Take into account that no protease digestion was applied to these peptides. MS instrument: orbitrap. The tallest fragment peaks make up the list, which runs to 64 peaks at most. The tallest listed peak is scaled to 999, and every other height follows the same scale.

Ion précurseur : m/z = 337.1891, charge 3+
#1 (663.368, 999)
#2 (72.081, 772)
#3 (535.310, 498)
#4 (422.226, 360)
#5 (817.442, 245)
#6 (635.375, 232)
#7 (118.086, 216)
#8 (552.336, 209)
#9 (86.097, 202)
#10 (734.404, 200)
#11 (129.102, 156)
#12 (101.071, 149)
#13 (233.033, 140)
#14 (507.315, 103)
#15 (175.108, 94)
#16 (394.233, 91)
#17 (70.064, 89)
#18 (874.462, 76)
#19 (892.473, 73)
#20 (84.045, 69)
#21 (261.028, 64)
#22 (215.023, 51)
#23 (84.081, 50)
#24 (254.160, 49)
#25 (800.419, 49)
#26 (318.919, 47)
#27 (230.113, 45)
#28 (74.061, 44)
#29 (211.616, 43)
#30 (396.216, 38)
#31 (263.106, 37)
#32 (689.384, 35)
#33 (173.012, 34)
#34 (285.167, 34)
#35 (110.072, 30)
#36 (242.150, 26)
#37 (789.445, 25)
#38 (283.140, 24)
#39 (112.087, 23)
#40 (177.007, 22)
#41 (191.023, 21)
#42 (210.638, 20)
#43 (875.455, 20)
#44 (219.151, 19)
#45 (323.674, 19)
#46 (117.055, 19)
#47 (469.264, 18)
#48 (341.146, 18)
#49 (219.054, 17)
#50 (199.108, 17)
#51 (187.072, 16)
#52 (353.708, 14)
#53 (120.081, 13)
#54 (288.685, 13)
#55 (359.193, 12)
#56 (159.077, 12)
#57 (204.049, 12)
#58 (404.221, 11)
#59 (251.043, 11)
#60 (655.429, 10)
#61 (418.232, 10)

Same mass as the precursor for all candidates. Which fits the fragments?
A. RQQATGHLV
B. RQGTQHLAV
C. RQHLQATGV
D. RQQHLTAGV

Best fit: C
Totals of matched b and y ions: 3 for A, 3 for B, 10 for C and 6 for D.

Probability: 0.99
Peak assignments: imm(V) at 72.081, imm(T) at 74.061, imm(Q-NH3) at 84.045, imm(L/I) at 86.097, imm(Q) at 101.071, imm(H) at 110.072, imm(R-NH3) at 112.087, y1+ at 118.086, internal TG at 159.077, y2+ at 175.108, b3++ at 211.616, internal ATG at 230.113, internal LQ at 242.150, b2+ at 285.167, b5-NH3++ at 323.674, b6-NH3++ at 359.193, a3+ at 394.233, b7++ at 418.232, b3+ at 422.226, a4+ at 507.315, b4+ at 535.310, a5+ at 635.375, b5+ at 663.368, b6+ at 734.404, b7-H2O+ at 817.442, b8-H2O+ at 874.462, b8-NH3+ at 875.455, b8+ at 892.473